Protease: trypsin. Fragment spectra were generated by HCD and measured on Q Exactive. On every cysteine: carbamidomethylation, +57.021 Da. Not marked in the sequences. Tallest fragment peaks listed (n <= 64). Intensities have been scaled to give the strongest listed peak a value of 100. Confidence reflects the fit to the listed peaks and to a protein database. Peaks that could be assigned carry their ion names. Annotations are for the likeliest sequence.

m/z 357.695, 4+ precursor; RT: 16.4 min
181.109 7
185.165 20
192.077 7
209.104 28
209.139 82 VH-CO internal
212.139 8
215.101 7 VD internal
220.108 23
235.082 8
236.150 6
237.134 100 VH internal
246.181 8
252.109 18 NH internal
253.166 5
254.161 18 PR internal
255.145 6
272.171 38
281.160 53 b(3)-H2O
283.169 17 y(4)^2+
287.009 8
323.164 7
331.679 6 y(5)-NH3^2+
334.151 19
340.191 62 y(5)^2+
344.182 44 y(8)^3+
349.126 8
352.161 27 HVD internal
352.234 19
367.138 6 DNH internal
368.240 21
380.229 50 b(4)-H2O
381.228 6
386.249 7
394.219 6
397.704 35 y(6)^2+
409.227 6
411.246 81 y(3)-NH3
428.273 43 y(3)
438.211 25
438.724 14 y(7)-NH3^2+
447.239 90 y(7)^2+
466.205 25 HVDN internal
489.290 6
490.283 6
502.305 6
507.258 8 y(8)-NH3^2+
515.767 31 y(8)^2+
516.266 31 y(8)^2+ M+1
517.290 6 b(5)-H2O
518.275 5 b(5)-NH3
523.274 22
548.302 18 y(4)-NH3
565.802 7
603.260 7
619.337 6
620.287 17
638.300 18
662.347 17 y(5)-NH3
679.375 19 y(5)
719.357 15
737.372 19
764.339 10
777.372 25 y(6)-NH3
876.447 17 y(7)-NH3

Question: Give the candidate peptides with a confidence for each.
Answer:
1. QGLVHVDNHPRR (98%)

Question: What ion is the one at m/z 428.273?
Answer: That peak, m/z 428.273, is y(3): the last 3 residues (PRR), charge 1+.

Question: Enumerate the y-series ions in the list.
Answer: y3, y4, y5, y6, y7 and y8.